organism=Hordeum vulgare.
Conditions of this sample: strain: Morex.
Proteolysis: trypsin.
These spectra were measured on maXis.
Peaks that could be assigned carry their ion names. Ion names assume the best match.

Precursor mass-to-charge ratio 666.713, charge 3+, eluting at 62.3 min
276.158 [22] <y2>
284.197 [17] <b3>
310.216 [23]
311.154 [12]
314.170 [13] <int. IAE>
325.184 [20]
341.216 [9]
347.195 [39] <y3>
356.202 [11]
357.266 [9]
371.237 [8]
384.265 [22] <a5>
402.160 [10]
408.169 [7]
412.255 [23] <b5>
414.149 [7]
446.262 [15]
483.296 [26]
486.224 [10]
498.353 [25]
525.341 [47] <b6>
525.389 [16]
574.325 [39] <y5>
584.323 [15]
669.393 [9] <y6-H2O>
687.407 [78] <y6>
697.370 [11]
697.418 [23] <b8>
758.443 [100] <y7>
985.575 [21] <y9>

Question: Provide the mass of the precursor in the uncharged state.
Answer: The m/z less the proton mass (1.00728), all multiplied by 3, is 1997.117 Da.

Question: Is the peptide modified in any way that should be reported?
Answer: Nope.

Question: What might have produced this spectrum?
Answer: IGLAGLATMGQNLALNIAEK - 99%